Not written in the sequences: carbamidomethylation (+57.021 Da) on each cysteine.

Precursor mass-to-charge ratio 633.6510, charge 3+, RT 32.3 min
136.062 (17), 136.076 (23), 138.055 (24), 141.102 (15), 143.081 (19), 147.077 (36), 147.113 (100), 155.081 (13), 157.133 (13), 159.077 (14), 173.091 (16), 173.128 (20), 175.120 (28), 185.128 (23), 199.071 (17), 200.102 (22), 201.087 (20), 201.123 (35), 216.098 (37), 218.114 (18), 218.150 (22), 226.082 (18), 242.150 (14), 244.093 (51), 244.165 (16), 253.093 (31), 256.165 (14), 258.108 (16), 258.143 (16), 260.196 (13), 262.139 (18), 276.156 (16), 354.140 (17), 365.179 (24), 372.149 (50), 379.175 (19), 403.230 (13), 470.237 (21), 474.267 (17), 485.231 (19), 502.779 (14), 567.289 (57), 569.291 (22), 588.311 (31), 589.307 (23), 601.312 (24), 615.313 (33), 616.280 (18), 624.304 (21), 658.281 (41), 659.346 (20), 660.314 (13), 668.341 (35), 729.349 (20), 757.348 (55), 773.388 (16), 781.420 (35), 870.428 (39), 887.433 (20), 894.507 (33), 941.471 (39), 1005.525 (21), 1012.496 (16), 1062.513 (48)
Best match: EERDQVLAANNANGQAAK 0.99
Modifications: none; Precursor error: +3.7 ppm; Cleavages seen: 11 of 17; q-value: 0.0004; Taxon: Caenorhabditis elegans; Precursor neutral mass: 1897.931 Da; Residues the ladder does not order: E1-Q5, G14-A16
Peak annotations:
147.113  y1
218.150  y2
474.267  y5
588.311  y6
659.346  y7
773.388  y8
887.433  y9
658.281  b5
757.348  b6
379.175  b6++
870.428  b7
941.471  b8
1012.496  b9
201.123  y2-NH3
729.349  a6
256.165  internal LAA

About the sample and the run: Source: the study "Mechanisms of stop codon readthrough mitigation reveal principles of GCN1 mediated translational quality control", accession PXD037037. Species listed for the study: Caenorhabditis elegans and Homo sapiens. The peptides come from proteins digested with trypsin. Fragment spectra were generated by HCD and measured on Q Exactive HF.